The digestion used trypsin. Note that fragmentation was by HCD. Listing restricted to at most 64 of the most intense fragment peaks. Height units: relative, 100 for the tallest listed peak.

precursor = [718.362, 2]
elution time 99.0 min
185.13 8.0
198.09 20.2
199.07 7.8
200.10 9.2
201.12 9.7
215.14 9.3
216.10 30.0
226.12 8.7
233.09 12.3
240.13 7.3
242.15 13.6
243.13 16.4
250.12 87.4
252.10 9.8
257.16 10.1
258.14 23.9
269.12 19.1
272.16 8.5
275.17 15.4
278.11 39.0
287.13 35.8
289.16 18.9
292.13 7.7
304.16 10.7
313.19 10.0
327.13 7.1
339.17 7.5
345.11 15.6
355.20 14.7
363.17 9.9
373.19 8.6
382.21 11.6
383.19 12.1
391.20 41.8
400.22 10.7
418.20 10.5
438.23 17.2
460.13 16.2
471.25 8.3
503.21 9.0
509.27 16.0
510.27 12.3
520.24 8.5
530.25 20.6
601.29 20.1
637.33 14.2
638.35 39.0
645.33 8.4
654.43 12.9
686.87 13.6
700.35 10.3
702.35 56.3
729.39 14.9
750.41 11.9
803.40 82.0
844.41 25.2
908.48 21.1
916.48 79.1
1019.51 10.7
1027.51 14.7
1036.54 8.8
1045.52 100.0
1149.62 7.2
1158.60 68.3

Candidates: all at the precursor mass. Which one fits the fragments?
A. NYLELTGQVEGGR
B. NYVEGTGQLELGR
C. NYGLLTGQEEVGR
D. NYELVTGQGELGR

Answer A: NYLELTGQVEGGR. The matched b and y ions number 11 for A, 2 for B, 2 for C and 4 for D.

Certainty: very strong
Fragment matches: int(LT) at 215.14, int(LE) at 243.13, a2 at 250.12, int(TGQ-H2O) at 269.12, int(LTG) at 272.16, b2 at 278.11, int(TGQ) at 287.13, y3 at 289.16, b3-H2O at 373.19, b3 at 391.20, int(LTGQ) at 400.22, y4 at 418.20, b4-NH3 at 503.21, b4 at 520.24, y6 at 645.33, y7 at 702.35, y8 at 803.40, y9 at 916.48, y10-H2O at 1027.51, y10 at 1045.52, y11 at 1158.60